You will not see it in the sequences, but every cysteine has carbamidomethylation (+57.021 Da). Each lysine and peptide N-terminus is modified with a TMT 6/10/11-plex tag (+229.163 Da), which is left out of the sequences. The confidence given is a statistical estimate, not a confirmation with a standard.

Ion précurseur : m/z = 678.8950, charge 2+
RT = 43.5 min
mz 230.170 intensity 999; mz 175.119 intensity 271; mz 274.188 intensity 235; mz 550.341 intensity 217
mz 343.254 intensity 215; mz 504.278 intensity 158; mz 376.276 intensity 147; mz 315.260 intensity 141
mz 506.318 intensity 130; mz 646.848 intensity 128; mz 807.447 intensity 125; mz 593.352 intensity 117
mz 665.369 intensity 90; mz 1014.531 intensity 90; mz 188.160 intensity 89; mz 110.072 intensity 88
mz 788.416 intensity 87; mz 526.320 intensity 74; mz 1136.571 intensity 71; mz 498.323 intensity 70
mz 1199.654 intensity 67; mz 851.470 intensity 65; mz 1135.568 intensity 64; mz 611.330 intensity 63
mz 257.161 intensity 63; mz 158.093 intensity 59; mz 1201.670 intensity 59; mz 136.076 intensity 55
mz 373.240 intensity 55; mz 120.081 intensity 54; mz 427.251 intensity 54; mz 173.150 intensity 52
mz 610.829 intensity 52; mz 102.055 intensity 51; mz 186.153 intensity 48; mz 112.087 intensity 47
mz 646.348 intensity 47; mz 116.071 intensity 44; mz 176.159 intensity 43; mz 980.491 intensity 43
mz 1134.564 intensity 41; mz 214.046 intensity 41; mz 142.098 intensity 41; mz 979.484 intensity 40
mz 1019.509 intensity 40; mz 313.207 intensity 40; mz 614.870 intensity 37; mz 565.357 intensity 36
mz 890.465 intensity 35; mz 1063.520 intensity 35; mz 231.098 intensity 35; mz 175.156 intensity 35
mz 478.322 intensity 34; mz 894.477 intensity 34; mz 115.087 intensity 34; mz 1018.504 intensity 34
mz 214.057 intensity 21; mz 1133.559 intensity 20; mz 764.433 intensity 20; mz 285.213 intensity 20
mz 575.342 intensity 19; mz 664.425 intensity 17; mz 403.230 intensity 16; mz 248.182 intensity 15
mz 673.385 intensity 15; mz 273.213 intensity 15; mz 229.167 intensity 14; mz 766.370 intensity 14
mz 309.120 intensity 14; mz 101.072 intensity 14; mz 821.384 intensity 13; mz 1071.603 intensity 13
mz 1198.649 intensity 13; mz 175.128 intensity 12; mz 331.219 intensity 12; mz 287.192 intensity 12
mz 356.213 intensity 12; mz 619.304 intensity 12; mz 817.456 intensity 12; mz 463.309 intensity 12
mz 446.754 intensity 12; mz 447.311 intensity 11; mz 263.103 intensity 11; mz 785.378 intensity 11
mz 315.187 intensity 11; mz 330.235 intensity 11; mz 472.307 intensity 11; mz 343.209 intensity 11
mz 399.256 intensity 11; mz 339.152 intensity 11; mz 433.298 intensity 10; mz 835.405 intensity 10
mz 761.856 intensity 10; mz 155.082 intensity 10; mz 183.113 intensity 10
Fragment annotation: 136.076 [imm Y] | 230.170 [intact tag] | 315.260 [a1] | 343.254 [b1] | 376.276 [y1] | 463.309 [y2] | 478.322 [a2] | 506.318 [b2] | 550.341 [y3] | 565.357 [a3] | 575.342 [b3-H2O] | 593.352 [b3] | 665.369 [y4] | 764.433 [y5] | 807.447 [b5] | 851.470 [y6] | 894.477 [b6] | 1014.531 [y7]
Candidate: LYSVDSSK
ID confidence: 99%
Competing matches: n/a
Modified residues: only the fixed ones | Elemental formula: C55[13C]8H103N11[15N]2O19 | Monoisotopic mass: 1355.7702 Da | Error: +3.8 ppm | Matched intensity: 44% | Bond coverage: 7 of 7 | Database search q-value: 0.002 | From protein: Titin (Ttn, A2ASS6) | Taxon: Mus musculus | Order not fixed by the main ion series: none

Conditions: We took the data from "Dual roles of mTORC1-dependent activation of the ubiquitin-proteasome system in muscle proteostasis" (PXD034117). The sample was taken from Mus musculus. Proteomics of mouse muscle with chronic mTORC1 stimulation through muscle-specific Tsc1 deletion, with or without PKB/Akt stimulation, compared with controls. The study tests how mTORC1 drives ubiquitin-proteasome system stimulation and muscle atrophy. The sample: material: skeletal muscle. Protease: trypsin. These spectra were measured on Q Exactive HF.